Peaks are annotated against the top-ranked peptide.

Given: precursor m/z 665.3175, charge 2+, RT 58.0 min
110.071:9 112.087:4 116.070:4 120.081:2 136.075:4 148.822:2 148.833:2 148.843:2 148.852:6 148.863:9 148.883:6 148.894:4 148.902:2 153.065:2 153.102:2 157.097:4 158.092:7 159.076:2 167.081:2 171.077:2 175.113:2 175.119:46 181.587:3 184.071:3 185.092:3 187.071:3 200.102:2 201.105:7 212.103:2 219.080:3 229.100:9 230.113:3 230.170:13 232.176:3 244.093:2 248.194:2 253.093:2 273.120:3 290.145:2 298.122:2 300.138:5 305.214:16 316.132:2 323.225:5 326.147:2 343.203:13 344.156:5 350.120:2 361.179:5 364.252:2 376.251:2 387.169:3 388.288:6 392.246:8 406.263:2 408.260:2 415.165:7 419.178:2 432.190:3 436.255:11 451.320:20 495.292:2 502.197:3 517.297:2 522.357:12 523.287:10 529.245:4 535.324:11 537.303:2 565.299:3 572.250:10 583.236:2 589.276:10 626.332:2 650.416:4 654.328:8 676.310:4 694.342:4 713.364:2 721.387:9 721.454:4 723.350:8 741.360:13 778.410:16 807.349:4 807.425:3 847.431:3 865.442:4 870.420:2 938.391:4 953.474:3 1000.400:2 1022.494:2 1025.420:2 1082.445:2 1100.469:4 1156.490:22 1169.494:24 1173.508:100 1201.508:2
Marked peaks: y1 (175.119), y2 (290.145), y3 (361.179), y5 (589.276), y6 (676.310), y7 (807.349), y8 (938.391), b1 (392.246), b2 (523.287), b3 (654.328), b4 (741.360), y1-17 (158.092), y2-17 (273.120), y3-17 (344.156), y5-17 (572.250), b4-18 (723.350), a1 (364.252), a2 (495.292), a3 (626.332), a4 (713.364), int MSP-18 (298.122), int PMA (300.138), int MSP (316.132), int MMS (350.120), int SPMA (387.169), int PMAD (415.165), immonium R-17 (112.087), cleaved tag (305.214)
Proposed peptide: (+304.21)-SMMSPMADR
Certainty: 99%
Alternatives: none
PTMs: a TMTpro tag on the N-terminus | Molecular formula: C47[13C]7H93N13[15N]2O17S3 | Theoretical neutral mass: 1328.6212 Da | Mass error: -0.5 ppm | Bonds covered: 7 of 8 | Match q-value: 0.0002 | From protein: Protein SON (Son, Q9QX47) | Precursor neutral mass: 1328.620 Da

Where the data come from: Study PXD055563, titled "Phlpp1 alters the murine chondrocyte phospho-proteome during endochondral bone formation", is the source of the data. The sample originates from Mus musculus. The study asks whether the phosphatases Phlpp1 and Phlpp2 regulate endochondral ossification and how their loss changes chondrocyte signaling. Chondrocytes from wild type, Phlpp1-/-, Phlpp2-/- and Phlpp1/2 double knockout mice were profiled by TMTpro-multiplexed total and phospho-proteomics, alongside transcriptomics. Cleaved with trypsin. Instrument of acquisition: Orbitrap Fusion Lumos.